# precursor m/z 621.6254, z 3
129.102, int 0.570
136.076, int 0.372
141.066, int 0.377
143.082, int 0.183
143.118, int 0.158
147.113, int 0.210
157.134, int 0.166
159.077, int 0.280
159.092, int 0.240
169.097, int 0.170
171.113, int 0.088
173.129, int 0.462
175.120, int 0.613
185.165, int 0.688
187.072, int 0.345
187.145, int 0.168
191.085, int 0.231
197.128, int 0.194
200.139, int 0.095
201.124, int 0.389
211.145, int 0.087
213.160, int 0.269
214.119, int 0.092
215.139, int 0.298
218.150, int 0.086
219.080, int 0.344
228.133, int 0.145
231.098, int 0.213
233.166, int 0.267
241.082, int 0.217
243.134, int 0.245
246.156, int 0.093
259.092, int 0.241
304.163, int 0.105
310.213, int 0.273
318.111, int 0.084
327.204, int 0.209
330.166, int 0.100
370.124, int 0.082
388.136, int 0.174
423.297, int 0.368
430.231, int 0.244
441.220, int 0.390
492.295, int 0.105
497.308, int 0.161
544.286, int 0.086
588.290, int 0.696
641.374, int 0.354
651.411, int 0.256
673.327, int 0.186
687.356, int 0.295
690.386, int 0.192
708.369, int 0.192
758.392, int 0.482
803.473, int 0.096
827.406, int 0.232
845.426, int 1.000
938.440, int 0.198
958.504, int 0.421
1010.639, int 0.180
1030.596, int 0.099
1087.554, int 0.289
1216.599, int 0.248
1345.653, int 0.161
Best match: ADMSLEEELSAVFHER
Certainty: high
Mods: none | Molecular formula: C79H123N21O29S | Error: +1.5 ppm | Share of listed intensity explained: 38% | Bonds covered: 13 of 15 | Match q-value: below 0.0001 | Order not fixed by the main ion series: A1-D2, S4-L5
Fragment matches: {"y1": 175.12, "y2": 304.16, "y3": 441.22, "y4": 588.29, "y5": 687.36, "y6": 758.39, "y7": 845.43, "y8": 958.50, "y9": 1087.55, "y9²⁺": 544.29, "y10": 1216.60, "y11": 1345.65, "y11²⁺": 673.33, "b2": 187.07, "b3": 318.11, "y7-H2O": 827.41, "a2": 159.08, "int(SLE)": 330.17, "int(EEE-H2O)": 370.12, "int(EEE)": 388.14}

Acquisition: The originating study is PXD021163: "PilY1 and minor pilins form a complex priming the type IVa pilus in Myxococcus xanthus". The sample was taken from Myxococcus xanthus DK 1622. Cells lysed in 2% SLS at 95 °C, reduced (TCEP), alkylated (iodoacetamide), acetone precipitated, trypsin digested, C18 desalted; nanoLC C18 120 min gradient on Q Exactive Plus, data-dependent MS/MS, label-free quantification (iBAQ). Recorded for this sample: strain: DK1622 derivative. Digestion of the proteins employed trypsin.